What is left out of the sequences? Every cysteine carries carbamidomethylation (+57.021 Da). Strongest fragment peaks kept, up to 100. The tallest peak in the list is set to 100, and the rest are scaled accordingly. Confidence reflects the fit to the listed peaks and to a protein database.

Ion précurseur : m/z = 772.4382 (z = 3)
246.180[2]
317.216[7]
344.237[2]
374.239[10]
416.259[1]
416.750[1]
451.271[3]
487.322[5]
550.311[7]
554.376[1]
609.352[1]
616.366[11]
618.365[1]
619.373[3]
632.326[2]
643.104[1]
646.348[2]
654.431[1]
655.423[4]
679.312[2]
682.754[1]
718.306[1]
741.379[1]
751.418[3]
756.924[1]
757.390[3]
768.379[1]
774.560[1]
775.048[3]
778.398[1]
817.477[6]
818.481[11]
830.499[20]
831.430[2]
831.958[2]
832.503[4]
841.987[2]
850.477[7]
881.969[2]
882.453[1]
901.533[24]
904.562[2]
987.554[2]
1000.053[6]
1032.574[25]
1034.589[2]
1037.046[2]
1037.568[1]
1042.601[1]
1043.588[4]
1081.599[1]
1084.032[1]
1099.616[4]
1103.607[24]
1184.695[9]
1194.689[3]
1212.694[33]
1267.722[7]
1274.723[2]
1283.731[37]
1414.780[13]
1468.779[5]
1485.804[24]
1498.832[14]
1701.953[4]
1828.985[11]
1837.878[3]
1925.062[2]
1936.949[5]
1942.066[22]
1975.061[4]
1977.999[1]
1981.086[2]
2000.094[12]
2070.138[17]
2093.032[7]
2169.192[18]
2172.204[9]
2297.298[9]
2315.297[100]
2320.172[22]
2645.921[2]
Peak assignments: y2 at 246.180, y3 at 317.216, y4 at 374.239, y5 at 487.322, y6 at 616.366, y7 at 830.499, y8 at 901.533, y8 2+ at 451.271, y9 at 1032.574, y10 at 1103.607, y14 at 1498.832, y16 2+ at 881.969, y19 2+ at 1037.568, b7 at 817.477, b9 at 1042.601, b10 at 1099.616, b10 2+ at 550.311, b11 at 1212.694, b12 at 1283.731, b13 at 1414.780, b14 at 1485.804, b15 2+ at 850.477, b16 at 1828.985, b17 at 1942.066, b18 2+ at 1000.053, b19 at 2070.138, b20 at 2169.192, b10-H2O at 1081.599, b11-H2O at 1194.689, b14-NH3 at 1468.779, b17-NH3 at 1925.062, b18-H2O at 1981.086, a11 at 1184.695, precursor at 2315.297
Call: KLTPITYPQGLAMAK(+86.04)EIGAVK (prob. 90%)
Modified residues: hydroxyisobutyrylation on K15; Calculated monoisotopic mass: 2314.2970 Da; Mass error: -1.8 ppm; Intensity explained: 75%; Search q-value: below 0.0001; Residues the ladder does not order: K1-L2, T3-I5, T6-Y7, P8-Q9

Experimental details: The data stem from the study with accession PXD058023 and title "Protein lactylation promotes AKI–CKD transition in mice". The sample was obtained from Mus musculus. Experimental condition: material: kidney. Protease used: trypsin. Data were collected on timsTOF Pro. Peaks come from MaxQuant's processed lists, in which most multiply charged fragments are given as 1+.